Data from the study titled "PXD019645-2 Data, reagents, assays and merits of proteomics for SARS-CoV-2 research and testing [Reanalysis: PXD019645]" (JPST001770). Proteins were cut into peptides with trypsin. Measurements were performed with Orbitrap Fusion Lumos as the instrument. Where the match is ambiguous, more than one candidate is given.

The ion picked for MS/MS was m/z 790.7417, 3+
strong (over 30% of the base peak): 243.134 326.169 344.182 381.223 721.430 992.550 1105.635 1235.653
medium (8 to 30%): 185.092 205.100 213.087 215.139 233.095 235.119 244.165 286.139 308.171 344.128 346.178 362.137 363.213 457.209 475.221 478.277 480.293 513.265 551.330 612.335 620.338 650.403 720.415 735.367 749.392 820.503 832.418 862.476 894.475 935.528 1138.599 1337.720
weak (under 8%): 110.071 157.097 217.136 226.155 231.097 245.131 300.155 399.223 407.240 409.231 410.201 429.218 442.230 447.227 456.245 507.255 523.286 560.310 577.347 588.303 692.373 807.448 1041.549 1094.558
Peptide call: TTTPPPSQIPDPPFSSPITPHR
P(correct): 90%
Calculated mass: 2369.2016 Da
What each peak is: 110.071 (Imm-H) | 185.092 (b2-H2O) | 286.139 (b3-H2O) | 409.231 (y3) | 720.415 (y6) | 807.448 (y7) | 894.475 (y8) | 1041.549 (y9) | 1138.599 (y10) | 1235.653 (y11)